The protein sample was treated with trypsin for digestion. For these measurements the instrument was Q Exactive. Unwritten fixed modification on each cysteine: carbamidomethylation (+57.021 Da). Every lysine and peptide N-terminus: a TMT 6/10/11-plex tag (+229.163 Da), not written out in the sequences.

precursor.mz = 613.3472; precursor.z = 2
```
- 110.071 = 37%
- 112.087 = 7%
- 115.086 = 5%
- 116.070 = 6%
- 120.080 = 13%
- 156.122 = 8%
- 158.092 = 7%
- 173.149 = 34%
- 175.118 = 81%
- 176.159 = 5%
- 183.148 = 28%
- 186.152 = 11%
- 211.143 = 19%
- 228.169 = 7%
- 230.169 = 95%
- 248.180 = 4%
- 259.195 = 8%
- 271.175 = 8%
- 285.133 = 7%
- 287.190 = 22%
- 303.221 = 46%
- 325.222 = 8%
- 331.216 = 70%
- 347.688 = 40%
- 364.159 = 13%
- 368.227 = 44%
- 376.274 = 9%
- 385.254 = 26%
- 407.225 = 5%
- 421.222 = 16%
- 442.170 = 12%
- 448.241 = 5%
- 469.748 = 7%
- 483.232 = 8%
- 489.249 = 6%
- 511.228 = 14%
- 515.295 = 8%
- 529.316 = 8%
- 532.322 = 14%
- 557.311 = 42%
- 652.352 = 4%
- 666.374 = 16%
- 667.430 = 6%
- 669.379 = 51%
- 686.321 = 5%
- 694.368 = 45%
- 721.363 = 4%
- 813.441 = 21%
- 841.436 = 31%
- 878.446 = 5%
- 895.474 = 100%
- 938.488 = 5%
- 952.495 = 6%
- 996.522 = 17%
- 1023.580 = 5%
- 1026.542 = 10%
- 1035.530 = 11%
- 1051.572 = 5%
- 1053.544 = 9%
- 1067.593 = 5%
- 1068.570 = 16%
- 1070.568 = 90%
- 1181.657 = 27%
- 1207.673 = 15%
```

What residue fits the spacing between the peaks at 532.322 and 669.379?
The residue mass of histidine (H) is 137.059, which matches the gap of 137.057.

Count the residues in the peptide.
8 residues in total.

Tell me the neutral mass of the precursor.
1224.680 Da, i.e. (m/z − 1.00728) × 2.

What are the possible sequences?
TPEHFPIR [firm, 99%]

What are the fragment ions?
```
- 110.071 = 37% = immonium H
- 112.087 = 7% = immonium R-NH3
- 115.086 = 5% = ?
- 116.070 = 6% = ?
- 120.080 = 13% = immonium F
- 156.122 = 8% = ?
- 158.092 = 7% = y1-NH3
- 173.149 = 34% = ?
- 175.118 = 81% = y1
- 176.159 = 5% = ?
- 183.148 = 28% = int. PI-CO
- 186.152 = 11% = ?
- 211.143 = 19% = int. PI
- 228.169 = 7% = ?
- 230.169 = 95% = whole tag
- 248.180 = 4% = ?
- 259.195 = 8% = ?
- 271.175 = 8% = y2-NH3
- 285.133 = 7% = int. HF
- 287.190 = 22% = ?
- 303.221 = 46% = a1
- 325.222 = 8% = ?
- 331.216 = 70% = b1
- 347.688 = 40% = b4(2+)
- 364.159 = 13% = int. PEH
- 368.227 = 44% = y3-NH3
- 376.274 = 9% = ?
- 385.254 = 26% = y3
- 407.225 = 5% = ?
- 421.222 = 16% = b5(2+)
- 442.170 = 12% = ?
- 448.241 = 5% = y7(2+)
- 469.748 = 7% = b6(2+)
- 483.232 = 8% = ?
- 489.249 = 6% = ?
- 511.228 = 14% = int. PEHF
- 515.295 = 8% = y4-NH3
- 529.316 = 8% = a3
- 532.322 = 14% = y4
- 557.311 = 42% = b3
- 652.352 = 4% = y5-NH3
- 666.374 = 16% = a4
- 667.430 = 6% = ?
- 669.379 = 51% = y5
- 686.321 = 5% = ?
- 694.368 = 45% = b4
- 721.363 = 4% = int. PEHFPI
- 813.441 = 21% = a5
- 841.436 = 31% = b5
- 878.446 = 5% = y7-NH3
- 895.474 = 100% = y7
- 938.488 = 5% = b6
- 952.495 = 6% = ?
- 996.522 = 17% = ?
- 1023.580 = 5% = a7
- 1026.542 = 10% = ?
- 1035.530 = 11% = ?
- 1051.572 = 5% = b7
- 1053.544 = 9% = ?
- 1067.593 = 5% = ?
- 1068.570 = 16% = ?
- 1070.568 = 90% = ?
- 1181.657 = 27% = ?
- 1207.673 = 15% = ?
```

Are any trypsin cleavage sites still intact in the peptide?
No, none.

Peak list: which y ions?
y1, y3, y4, y5 and y7.

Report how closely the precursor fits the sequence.
We calculate m/z 613.3482, so the error is -1.6 ppm.